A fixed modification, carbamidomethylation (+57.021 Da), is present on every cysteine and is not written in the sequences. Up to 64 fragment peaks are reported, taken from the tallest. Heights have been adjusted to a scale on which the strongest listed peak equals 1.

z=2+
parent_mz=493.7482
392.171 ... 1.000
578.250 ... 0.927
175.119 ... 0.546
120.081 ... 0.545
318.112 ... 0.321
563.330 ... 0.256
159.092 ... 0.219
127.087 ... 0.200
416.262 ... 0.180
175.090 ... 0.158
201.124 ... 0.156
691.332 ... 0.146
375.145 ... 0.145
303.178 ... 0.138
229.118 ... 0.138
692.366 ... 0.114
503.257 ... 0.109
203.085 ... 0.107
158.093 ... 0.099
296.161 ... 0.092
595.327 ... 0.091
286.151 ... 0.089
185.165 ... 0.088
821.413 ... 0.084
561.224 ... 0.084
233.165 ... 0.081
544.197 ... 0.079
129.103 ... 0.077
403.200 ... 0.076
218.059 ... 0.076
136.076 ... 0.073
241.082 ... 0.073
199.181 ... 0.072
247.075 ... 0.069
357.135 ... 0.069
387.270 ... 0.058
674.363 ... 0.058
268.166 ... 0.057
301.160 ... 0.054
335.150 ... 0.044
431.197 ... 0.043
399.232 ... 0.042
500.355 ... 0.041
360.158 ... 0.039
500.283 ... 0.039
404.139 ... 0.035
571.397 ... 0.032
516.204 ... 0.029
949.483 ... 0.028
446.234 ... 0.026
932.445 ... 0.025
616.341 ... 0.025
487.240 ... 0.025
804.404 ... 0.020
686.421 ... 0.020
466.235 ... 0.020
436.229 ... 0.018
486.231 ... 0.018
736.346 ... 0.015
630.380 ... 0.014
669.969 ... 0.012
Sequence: [Gln->pyro-Glu]-QALLWGCR
P(correct): 99%
Elemental formula: C44H67N13O11S; Monoisotopic mass: 985.4804 Da; Precursor error: +1.5 ppm; Matched intensity: 47%; Cleavages seen: 5 of 7; From protein: 1-phosphatidylinositol 4,5-bisphosphate phosphodiesterase beta-3 (Plcb3, P51432); Residues: 352-359; Organism: Mus musculus; Order not shown by the fragments: Q1-L3
Ions assigned:
m/z 158.093: y1-NH3
m/z 159.092: W immonium
m/z 175.119: y1
m/z 218.059: int GC
m/z 268.166: a3
m/z 296.161: b3
m/z 335.150: y2
m/z 375.145: y3-NH3
m/z 392.171: y3
m/z 404.139: int WGC
m/z 561.224: y4-NH3
m/z 578.250: y4
m/z 595.327: b5
m/z 691.332: y5

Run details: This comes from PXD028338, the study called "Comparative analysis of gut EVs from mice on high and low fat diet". The origin of the sample is Mus musculus. The sample: material: small intestine-derived extracellular vesicles; treatment: high-fat diet; extract: ultracentrifugation and sucrose cushion EV pellet. The proteins had been digested by trypsin. MS used: Q Exactive HF.